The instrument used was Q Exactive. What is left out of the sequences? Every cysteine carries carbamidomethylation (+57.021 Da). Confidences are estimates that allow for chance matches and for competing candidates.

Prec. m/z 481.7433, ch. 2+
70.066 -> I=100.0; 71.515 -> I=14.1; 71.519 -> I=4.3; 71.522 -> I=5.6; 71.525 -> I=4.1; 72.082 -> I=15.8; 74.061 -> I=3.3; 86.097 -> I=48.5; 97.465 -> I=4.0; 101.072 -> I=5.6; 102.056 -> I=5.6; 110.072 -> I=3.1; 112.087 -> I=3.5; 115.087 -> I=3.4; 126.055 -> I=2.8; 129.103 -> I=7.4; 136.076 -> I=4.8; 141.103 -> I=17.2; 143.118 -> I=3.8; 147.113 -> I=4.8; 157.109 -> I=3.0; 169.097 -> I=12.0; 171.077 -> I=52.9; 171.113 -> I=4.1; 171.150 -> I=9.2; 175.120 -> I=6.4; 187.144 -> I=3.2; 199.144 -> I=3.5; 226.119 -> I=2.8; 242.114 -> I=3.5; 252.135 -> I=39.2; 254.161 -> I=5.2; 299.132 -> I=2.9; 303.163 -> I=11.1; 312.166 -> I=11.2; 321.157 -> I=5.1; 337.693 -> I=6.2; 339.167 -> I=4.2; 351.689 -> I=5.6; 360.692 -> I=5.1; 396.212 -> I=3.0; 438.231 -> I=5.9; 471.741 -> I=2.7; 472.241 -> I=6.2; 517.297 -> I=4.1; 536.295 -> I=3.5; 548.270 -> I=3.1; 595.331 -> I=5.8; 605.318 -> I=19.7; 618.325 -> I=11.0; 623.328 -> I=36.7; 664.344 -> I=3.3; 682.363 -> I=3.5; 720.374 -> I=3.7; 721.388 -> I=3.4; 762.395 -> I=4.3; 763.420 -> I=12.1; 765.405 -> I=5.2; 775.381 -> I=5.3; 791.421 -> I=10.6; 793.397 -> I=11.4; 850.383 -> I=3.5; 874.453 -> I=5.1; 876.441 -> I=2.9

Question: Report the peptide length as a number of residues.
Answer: A total of 10 residues.

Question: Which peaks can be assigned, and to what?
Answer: {"P immonium": 70.066, "T immonium": 74.061, "H immonium": 110.072, "R-NH3 immonium": 112.087, "y1-H2O": 157.109, "b2": 171.077, "y1": 175.120, "b3": 242.114, "b4-H2O": 321.157, "b4": 339.167, "y8-NH3": 775.381}

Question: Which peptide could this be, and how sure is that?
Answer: [Acetyl]-GAAPTGPGHR
Certainty: 99%

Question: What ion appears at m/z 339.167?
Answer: Identity of m/z 339.167: b4 - the first 4 residues (GAAP), charge 1+.

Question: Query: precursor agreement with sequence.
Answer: The error is -1.0 ppm, given a calculated m/z of 481.7438.

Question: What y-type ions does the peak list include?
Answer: y1.